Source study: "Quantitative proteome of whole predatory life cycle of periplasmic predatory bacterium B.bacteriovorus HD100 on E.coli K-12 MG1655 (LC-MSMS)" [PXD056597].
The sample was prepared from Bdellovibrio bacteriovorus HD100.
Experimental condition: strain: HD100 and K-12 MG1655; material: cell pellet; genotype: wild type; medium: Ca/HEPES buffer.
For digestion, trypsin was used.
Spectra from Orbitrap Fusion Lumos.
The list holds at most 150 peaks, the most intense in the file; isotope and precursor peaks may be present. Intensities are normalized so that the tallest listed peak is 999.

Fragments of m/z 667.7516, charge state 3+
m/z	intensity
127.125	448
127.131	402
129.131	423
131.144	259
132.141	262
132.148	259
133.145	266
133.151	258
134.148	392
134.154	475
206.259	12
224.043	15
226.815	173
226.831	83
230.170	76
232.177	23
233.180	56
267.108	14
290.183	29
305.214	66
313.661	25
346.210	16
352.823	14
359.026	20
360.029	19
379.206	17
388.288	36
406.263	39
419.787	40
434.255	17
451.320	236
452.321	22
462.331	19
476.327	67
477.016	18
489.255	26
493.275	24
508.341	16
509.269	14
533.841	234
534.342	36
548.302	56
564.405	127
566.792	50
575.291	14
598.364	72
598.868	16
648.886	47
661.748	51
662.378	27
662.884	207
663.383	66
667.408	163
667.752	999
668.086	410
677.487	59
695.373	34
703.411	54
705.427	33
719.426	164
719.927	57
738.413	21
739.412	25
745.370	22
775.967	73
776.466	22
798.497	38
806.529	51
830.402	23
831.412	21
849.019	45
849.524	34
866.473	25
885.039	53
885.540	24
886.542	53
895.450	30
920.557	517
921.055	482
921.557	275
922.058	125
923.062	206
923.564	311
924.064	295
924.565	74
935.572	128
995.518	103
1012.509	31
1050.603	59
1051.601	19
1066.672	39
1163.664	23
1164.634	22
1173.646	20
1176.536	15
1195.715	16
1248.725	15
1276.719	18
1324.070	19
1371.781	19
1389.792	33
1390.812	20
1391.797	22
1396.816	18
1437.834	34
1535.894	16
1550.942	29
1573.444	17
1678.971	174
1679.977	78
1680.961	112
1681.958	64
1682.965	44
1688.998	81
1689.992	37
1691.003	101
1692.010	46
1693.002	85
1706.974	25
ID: [+304.2071]-TK[+304.2071]IDEELLK[+304.2071] (confidence 99%)
Modified residues: a TMTpro tag on the N-terminus, a TMTpro tag on K2 and a TMTpro tag on K9 | Precursor mass error: -0.5 ppm | Share of listed intensity explained: 57% | Backbone bonds with an ion: 8 of 8 | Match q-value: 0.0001 | Protein's organism: Bdellovibrio bacteriovorus | Order not fixed by the main ion series: none
Assigned peaks: 127.13 is reporter, 127.13 is reporter, 129.13 is reporter, 131.14 is reporter, 132.14 is reporter, 132.15 is reporter, 133.15 is reporter, 133.15 is reporter, 134.15 is reporter, 134.15 is reporter, 305.21 is intact tag, 406.26 is b1, 419.79 is b2++, 451.32 is y1, 452.32 is y1 13C, 476.33 is b3++, 533.84 is b4++, 534.34 is b4++ 13C, 564.41 is y2, 598.36 is b5++, 598.87 is b5++ 13C, 661.75 is prec-H2O+++, 662.88 is b6++, 663.38 is b6++ 13C, 667.75 is prec+++, 668.09 is prec+++ 13C, 677.49 is y3, 719.43 is b7++, 719.93 is b7++ 13C, 775.97 is b8++, 776.47 is b8++ 13C, 798.50 is y8++, 806.53 is y4, 935.57 is y5, 1050.60 is y6, 1051.60 is y6 13C, 1066.67 is b4, 1195.72 is b5, 1437.83 is b7, 1550.94 is b8